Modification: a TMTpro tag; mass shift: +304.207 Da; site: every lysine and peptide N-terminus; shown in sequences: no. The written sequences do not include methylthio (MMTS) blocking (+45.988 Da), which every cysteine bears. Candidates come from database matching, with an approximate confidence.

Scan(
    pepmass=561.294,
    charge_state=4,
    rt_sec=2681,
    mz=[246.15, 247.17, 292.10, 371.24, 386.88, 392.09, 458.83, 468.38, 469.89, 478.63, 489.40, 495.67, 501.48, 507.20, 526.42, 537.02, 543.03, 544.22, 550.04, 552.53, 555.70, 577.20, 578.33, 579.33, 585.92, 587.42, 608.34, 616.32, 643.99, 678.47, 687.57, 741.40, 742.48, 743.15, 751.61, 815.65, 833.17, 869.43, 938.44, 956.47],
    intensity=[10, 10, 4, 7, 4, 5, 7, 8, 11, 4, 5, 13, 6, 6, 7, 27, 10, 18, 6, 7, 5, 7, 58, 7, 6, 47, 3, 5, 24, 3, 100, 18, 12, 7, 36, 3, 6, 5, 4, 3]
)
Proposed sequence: DSAYQSITHYRPVSASR
P(correct): 99%
Mods: only the fixed ones | Intensity explained: 72% | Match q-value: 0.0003 | Source protein: Emerin (EMD, P50402) | Residues: 158-174 | Organism: Homo sapiens | Measured neutral mass: 2241.147 Da | Stretches of unproven order: D1-S2, P12-R17
Peak assignments: y7^2 at 386.88, y8^2 at 468.38, y13-18^3 or y13-17^3 at 495.67, b2 at 507.20, y9^2 at 537.02, b11^3 at 543.03, b3 at 578.33, b3 13C at 579.33, b8^2 at 585.92, y10^2 at 587.42, y6 at 616.32, y11^2 at 643.99, y12^2 at 687.57, b4 at 741.40, y13^2 at 751.61, y14^2 at 833.17, b5 at 869.43, b6-18 at 938.44, b6 at 956.47

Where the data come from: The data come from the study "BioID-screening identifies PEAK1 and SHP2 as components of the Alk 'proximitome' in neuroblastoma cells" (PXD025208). The sample was sourced from Homo sapiens. Sample details: strain: neuroblastoma cell line expressing inducible ALK-BirA*; material: cells; extract: streptavidin pull-down of biotinylated proteins. Proteins were digested with trypsin. The measurements used Orbitrap Fusion Lumos as the mass spectrometer and CID for fragmentation. MS2 resolution: low (0.5 m/z tolerance).